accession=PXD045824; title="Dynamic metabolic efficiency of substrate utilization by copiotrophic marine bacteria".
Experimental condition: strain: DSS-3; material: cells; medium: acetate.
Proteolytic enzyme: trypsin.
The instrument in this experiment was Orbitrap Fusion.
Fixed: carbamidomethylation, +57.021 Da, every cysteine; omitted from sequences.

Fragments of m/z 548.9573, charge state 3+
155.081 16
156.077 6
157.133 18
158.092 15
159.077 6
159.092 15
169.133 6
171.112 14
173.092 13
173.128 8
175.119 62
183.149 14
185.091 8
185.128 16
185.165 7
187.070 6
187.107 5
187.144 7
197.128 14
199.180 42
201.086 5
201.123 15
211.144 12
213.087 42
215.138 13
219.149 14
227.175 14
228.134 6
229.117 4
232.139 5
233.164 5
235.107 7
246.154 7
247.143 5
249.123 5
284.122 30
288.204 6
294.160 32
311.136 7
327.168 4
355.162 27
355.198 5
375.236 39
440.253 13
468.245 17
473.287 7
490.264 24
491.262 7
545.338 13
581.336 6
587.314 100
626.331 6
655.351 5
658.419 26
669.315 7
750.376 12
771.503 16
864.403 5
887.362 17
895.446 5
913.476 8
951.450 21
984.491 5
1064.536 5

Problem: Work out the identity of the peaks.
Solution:
158.092 → y1-17
175.119 → y1
199.180 → a2
227.175 → b2
284.122 → internal PDA
294.160 → y5^2
355.162 → internal PDAA
375.236 → y3
468.245 → internal PDAAL
490.264 → y4
581.336 → b6
587.314 → y5
750.376 → y6
951.450 → y8
1064.536 → y9

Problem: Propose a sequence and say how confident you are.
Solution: LLPDAALSNYPDLSR, probability 0.98